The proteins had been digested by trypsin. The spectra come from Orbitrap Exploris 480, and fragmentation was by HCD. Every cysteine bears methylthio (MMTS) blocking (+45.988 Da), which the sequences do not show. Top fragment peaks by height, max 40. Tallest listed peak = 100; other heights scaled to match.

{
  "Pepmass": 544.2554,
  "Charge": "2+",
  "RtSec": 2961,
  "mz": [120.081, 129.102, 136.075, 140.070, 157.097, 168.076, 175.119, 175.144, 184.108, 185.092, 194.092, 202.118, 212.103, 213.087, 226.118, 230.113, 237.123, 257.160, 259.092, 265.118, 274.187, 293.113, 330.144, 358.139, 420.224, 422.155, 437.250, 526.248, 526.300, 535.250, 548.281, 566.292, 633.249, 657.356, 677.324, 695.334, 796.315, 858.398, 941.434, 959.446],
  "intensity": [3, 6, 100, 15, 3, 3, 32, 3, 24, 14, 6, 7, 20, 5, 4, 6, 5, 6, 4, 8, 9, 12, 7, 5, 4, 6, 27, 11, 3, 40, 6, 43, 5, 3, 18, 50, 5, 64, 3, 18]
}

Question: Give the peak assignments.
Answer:
imm. Y: 136.075
y6: 858.398
y5: 695.334
y4: 566.292
p-H2O²⁺: 535.250
y1: 175.119
y3: 437.250
b2-H2O: 212.103
y5-H2O: 677.324
y7: 959.446
internal YE: 293.113
y2: 274.187
internal TY: 265.118
a2: 202.118
y2-NH3: 257.160
b2: 230.113
y4-H2O: 548.281
internal YEE: 422.155
b2-NH3: 213.087
b6-H2O: 796.315
internal TY-CO: 237.123
b5-H2O: 633.249
y3-NH3: 420.224
internal EE: 259.092
y7-H2O: 941.434

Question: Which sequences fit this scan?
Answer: QTYEEYVR
Certainty: very strong, 99%

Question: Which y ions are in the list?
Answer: y1, y2, y3, y4, y5, y6 and y7.

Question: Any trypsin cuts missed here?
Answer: None were missed.

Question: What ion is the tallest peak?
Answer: The m/z 136.075 peak is imm. Y, meaning the immonium ion of tyrosine.

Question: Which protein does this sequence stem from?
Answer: Auxin efflux carrier component (Mp_3g21660, A0AAF6B3B2), residues 497 to 504 (not unique: other genes encoding it, 1).